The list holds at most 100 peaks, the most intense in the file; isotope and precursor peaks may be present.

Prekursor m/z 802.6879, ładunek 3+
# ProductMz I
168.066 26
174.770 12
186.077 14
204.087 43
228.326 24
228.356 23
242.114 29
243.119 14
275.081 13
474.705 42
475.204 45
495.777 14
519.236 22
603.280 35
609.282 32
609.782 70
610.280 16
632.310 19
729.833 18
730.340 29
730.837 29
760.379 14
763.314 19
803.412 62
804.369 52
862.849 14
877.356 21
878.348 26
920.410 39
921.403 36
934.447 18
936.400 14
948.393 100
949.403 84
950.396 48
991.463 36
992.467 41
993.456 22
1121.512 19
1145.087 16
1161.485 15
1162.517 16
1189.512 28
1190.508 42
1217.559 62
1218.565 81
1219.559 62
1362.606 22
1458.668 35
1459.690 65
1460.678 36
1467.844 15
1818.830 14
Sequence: RASGSGSC[+57.0215]NAPGSPEGSSQLC[+57.0215]SPR
Assignment confidence: 0.90
Competing matches: none close
Molecular formula: C92H152N34O38S2; Theoretical neutral mass: 2405.0448 Da; Error: -1.2 ppm; Bonds covered: 10 of 23; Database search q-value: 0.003; Neutral mass: 2405.042 Da; Residues the ladder does not order: R1-S7, P11-S13, P14-E15, C21-R24
Annotated peaks: int. PGS 242.114 | b10^2 474.705 | b10^2+i 475.204 | y4 519.236 | b7 603.280 | y11^2 609.282 | y5 632.310 | y14^2 729.833 | y14^2+i 730.340 | y14^2+2i 730.837 | y6 760.379 | b8 763.314 | b9 877.356 | y8 934.447 | b10 948.393 | b10+i 949.403 | y9 991.463 | y9+i 992.467 | b13 1189.512 | y11 1217.559 | y11+i 1218.565 | y11+2i 1219.559 | y14 1458.668

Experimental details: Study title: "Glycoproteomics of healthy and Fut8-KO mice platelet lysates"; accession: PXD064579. The analysed material came from Mus musculus. The study checks by N-glycoproteomics whether knocking out Fut8, the enzyme that adds core fucose, removes core fucosylation from mouse platelet proteins. Platelet lysates from healthy wild-type mice (n = 3) and Fut8 knockout mice (n = 3) were compared. Sample conditions: material: platelet lysate; extract: HILIC glycopeptide enrichment of tryptic peptides. The proteins had been digested by trypsin. Spectra were acquired by HCD fragmentation; the instrument was Orbitrap Exploris 480.